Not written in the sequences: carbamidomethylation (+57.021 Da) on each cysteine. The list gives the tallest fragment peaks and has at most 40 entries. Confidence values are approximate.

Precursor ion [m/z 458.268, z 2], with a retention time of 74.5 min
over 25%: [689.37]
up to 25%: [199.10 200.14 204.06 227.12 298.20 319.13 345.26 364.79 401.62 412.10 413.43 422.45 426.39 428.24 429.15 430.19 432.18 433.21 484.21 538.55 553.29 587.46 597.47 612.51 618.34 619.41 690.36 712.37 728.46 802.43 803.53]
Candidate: IIAWLDGK (prob. 99%)
Modified residues: none; Monoisotopic mass: 914.5226 Da; Intensity explained: 87%; Cleavages seen: 5 of 7; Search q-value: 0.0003; Source protein: RAP domain-containing protein (mhp067, Q601Y4); Location: 1439-1446; Species: Mesomycoplasma hyopneumoniae; Precursor neutral mass: 914.521 Da; Residues whose order the peaks leave open: L5-D6, G7-K8
Peak annotations:
mz,ion
199.10,a2
227.12,b2
298.20,b3
432.18,y4
433.21,y4 isotope
484.21,b4
618.34,y5
619.41,y5 isotope
689.37,y6
690.36,y6 isotope
712.37,b6
802.43,y7
803.53,y7 isotope

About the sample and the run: Species in the dataset: Mesomycoplasma hyopneumoniae 232 and Mycoplasma feriruminatoris. The sample: strain: 232; material: cells; medium: Hayflick medium without glucose with 0.5% sodium pyruvate; time: 48 h growth. Cleavage enzyme: trypsin. Acquisition: CID on LTQ Orbitrap Velos. MS2 resolution: low (0.5 m/z tolerance).